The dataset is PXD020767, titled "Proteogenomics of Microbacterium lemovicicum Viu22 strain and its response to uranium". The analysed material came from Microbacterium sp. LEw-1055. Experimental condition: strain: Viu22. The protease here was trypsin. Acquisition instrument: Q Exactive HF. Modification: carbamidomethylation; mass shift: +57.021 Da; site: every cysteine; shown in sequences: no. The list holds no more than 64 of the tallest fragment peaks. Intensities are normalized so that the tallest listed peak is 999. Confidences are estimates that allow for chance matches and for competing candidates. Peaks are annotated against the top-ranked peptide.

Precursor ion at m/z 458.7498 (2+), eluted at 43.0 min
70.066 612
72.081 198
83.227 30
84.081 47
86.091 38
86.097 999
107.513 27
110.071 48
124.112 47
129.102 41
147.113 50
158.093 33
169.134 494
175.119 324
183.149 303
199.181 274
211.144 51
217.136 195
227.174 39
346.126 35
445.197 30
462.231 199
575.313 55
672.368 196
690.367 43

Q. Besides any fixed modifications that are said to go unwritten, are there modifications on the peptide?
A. No.

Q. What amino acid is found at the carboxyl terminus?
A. Residue: arginine (R).

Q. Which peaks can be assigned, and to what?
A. 175.12 (y1 +R); 462.23 (y4 +TAD); 575.31 (y5 +L); 672.37 (y6 +P); 158.09 (y1-NH3); 445.20 (y4-NH3); 217.14 (a2); 183.15 (int PL-CO); 211.14 (int PL); 70.07 (P immonium); 86.10 (L/I immonium)

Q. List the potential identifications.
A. LMPLTADR
Chance of being right: 99%

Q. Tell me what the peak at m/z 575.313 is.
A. m/z 575.313 is y5: the last 5 residues (LTADR), charge 1+.

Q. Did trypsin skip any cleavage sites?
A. None.

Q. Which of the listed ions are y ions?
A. y1, y4, y5 and y6.

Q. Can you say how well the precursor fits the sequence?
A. The mass error is +0.3 ppm, as the calculated m/z is 458.7497.